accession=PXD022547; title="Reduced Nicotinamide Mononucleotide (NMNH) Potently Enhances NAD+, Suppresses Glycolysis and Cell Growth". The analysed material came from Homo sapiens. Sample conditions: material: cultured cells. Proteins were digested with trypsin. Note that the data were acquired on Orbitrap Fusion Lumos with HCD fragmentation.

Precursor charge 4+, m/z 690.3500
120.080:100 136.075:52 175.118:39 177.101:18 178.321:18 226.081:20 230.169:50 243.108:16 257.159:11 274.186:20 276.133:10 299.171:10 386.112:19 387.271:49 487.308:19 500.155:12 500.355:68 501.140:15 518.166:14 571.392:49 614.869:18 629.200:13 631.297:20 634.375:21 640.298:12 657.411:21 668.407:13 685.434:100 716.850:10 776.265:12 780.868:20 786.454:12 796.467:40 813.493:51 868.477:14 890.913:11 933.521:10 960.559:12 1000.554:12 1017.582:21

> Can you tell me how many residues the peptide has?
Peptide length = 21 residues.

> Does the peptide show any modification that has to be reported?
Yes, this peptide has carbamidomethylation on C3 and a TMT 6/10/11-plex tag on K8.

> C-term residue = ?
Arginine (R)

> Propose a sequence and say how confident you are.
- QNC[Carbamidomethyl]DQFEK[TMT6plex]LGEYGFQNALIVR [firm]

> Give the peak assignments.
imm. F 120.080 | y6 685.434 | y4 500.355 | imm. Y 136.075 | y7 813.493 | cleaved tag 230.169 | y5 571.392 | y3 387.271 | y7-NH3 796.467 | y1 175.118 | int(EK[TMT6plex]LG) 657.411 | y9 1017.582 | int(FEK[TMT6plex]) 634.375 | y2 274.186 | b8-H2O(2+) 631.297 | b2-NH3 226.081 | b11-H2O(2+) 780.868 | int(EK[TMT6plex]) 487.308 | b3-NH3 386.112 | b2 243.108 | b4-NH3 501.140 | b4 518.166 | y6-NH3 668.407 | b5-NH3 629.200 | b4-H2O 500.155 | y9-NH3 1000.554 | b6-NH3 776.265 | b8(2+) 640.298 | y8 960.559 | y2-NH3 257.159 | b13-H2O(2+) 890.913 | int(QF) 276.133 | int(NAL) 299.171